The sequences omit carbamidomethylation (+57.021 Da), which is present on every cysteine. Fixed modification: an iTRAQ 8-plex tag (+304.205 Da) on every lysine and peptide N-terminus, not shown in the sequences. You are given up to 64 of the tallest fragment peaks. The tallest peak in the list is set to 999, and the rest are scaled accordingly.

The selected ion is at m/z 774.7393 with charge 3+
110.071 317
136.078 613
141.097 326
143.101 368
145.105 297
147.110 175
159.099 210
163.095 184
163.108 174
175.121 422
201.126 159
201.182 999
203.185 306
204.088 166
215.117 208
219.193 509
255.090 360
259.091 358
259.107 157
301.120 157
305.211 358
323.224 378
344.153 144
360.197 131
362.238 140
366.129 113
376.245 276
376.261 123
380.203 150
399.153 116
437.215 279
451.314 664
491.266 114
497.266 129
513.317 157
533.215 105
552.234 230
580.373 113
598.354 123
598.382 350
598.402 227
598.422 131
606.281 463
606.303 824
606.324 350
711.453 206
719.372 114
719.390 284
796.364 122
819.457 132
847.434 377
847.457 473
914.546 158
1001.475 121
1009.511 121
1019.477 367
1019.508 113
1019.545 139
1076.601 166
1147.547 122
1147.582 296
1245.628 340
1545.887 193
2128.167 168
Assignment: GEDLQGDQVYSDIFK
Match probability: 99%
PTMs: only the fixed ones; Chemical formula: C89[13C]14H160N24[15N]2O34; Calculated mass: 2321.2001 Da; Mass error: -1.7 ppm; Cleavages seen: 9 of 14; Residues whose order the peaks leave open: E2-D3, G6-D7, Y10-I13
Peak identities: 136.078 imm(Y), 305.211 whole tag, 362.238 b1, 366.129 int. YSD, 451.314 y1, 598.382 y2, 606.303 b3, 719.390 b4, 819.457 a5, 847.457 b5, 1001.475 b7-H2O, 1019.508 b7, 1076.601 y6, 1147.547 b8

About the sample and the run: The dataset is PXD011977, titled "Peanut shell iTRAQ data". The sample was obtained from Arachis hypogaea. Enzyme used for proteolysis: trypsin. The experiment used TripleTOF 5600 as its mass spectrometer.